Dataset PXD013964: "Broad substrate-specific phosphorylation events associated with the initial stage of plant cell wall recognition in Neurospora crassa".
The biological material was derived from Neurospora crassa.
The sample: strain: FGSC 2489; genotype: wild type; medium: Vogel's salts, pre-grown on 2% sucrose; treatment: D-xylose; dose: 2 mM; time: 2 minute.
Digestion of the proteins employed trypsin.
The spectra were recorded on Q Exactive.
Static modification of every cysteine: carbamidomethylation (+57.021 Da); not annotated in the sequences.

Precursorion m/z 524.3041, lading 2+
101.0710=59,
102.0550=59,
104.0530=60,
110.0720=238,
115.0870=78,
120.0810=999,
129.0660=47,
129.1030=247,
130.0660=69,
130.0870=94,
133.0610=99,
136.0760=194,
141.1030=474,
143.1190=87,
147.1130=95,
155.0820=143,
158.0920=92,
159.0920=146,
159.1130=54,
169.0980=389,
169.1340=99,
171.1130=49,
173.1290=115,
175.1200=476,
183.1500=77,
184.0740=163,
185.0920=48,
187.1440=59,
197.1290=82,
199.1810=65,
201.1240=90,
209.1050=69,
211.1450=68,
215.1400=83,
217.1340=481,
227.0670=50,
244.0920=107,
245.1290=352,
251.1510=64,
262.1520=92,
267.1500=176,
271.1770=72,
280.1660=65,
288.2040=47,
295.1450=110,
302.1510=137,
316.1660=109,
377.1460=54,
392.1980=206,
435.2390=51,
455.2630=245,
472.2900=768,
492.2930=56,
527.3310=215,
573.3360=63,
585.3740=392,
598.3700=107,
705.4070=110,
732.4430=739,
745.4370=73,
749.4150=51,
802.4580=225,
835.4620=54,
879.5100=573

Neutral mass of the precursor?
1046.594 Da, where the mass equals 2 times (m/z − 1.00728).

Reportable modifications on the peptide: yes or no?
No, none to report.

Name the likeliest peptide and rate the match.
APFFLPSLR
Confidence: firm
Competing matches: -

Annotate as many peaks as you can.
y1: 175.1200
y2: 288.2040
y4: 472.2900
y5: 585.3740
y6: 732.4430
y7: 879.5100
b2: 169.0980
b3: 316.1660
y1-NH3: 158.0920
y2-NH3: 271.1770
y4-NH3: 455.2630
a2: 141.1030
int(SL-CO): 173.1290
int(LP-CO): 183.1500
int(PS): 185.0920
int(SL): 201.1240
int(LP): 211.1450
int(PF-CO): 217.1340
int(PF): 245.1290
int(FF-CO): 267.1500
int(FF): 295.1450
int(PFF): 392.1980
imm(F): 120.0810